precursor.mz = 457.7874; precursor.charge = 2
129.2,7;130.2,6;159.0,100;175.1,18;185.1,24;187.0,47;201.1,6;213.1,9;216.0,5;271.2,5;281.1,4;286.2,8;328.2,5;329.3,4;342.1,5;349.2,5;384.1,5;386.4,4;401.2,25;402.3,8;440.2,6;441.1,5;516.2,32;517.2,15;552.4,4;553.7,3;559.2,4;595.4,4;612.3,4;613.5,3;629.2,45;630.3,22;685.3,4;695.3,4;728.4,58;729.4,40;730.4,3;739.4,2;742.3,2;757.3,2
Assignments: y1 at 175.1; y3 at 401.2; y4 at 516.2; y5 at 629.2; y6 at 728.4; b2 at 187.0; b3 at 286.2; y3-NH3 at 384.1; y5-NH3 at 612.3; a2 at 159.0; y3 13C at 402.3; y5 13C at 630.3
Sequence: SVVLDLLR
Posterior probability: 0.99
Runners-up: none
Modified residues: none | Chemical formula: C41H75N11O12 | Monoisotopic mass: 913.5597 Da | Mass error: +0.6 ppm | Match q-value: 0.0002 | Neutral mass: 913.560 Da

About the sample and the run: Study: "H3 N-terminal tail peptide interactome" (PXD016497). Sample from Xenopus laevis. The sample: material: egg extract; extract: biotinylated H3.3 N-terminal tail peptide pull-down, streptavidin beads. enzyme=trypsin. Data were collected with HCD fragmentation on Orbitrap Fusion. Fragment tolerance: 0.5 m/z.